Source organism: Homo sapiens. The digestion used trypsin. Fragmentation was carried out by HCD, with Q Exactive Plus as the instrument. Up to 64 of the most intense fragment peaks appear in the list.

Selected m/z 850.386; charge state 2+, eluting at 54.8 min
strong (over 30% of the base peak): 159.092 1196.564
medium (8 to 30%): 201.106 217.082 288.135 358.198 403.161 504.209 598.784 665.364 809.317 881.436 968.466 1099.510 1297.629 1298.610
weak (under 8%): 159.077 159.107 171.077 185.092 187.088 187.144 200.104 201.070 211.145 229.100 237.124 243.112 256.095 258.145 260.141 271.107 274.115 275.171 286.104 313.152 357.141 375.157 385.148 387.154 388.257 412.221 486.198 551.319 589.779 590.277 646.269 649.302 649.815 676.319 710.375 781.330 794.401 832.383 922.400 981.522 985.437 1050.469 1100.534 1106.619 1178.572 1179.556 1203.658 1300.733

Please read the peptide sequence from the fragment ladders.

Precursor record: m/z 850.386 | charge 2+ | neutral mass 1698.757 Da.

Here is the y series, read from the C-terminus and starting from water plus a proton (19.018):
y2 275.171: +256.153 = possibly K + Q (order not shown)
y3 388.257: +113.086 = L/I
y4 551.319: +163.062 = Y
y5 665.364: +114.045 = N
y6 794.401: +129.037 = E
y7 881.436: +87.035 = S
y8 968.466: +87.030 = S
y9 1099.510: +131.044 = M
y10 1196.564: +97.054 = P
Difference between MH+ and the last y ion: 503.20 = a stretch of undetermined residues

b series (read from the N-terminus; start 1.007, a proton):
b2 217.082: +216.075 = possibly C + L/I, or D + T, or E + S (order not shown)
b3 403.161: +186.079 = W
b4 504.209: +101.048 = T

The steps fix [gap 216.075]WTPMSSENYL[gap 256.153], where a mass stands for residues that they leave open. L stands for leucine or isoleucine, which have the same mass.

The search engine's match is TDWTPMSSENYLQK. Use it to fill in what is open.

The gap of 216.075 is TD, calculated 216.075.
The gap of 256.153 is QK, calculated 256.154.
Total: 1698.756 Da calculated, 1698.757 Da from the precursor.

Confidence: 99%
Assignments: 1196.564 y10; 159.092 immonium W; 403.161 b3; 968.466 y8; 504.209 b4; 598.784 y10 2+; 217.082 b2; 288.135 WT internal; 201.106 PM-CO internal; 881.436 y7; 1099.510 y9; 665.364 y5; 551.319 y4; 388.257 y3; 258.145 y2-NH3; 260.141 WT-CO internal; 486.198 b4-H2O; 275.171 y2; 385.148 b3-H2O; 794.401 y6; 229.100 PM internal; 649.302 y11 2+; 590.277 y10-NH3 2+; 589.779 y10-H2O 2+